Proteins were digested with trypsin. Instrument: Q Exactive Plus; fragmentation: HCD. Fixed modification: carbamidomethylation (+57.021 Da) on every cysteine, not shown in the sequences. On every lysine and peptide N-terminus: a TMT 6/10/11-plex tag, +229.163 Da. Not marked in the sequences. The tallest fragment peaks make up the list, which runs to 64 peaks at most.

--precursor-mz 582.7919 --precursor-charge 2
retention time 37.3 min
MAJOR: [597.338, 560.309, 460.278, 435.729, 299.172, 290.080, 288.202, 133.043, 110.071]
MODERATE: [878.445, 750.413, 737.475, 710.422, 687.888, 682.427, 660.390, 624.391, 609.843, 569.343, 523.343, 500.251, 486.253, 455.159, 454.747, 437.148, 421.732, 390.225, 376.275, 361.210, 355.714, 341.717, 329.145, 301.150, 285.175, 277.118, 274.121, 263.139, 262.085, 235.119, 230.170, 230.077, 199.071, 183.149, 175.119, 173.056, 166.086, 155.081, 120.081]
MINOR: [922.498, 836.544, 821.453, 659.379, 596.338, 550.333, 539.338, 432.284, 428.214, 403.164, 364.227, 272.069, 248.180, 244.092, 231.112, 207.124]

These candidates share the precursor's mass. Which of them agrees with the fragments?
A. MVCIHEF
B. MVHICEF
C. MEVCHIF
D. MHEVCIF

Answer: B
Counting the matched b and y ions gives 5 for A, 9 for B, 3 for C and 3 for D.

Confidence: 95%
Explained peaks:
  110.071 H immonium
  120.081 F immonium
  133.043 C(cam) immonium
  166.086 y1
  230.170 tag ion
  277.118 y2-H2O
  355.714 b4++
  361.210 b1
  403.164 internal ICE
  432.284 a2
  435.729 b5++
  437.148 y3-H2O
  455.159 y3
  460.278 b2
  500.251 b6++
  569.343 a3
  597.338 b3
  682.427 a4
  710.422 b4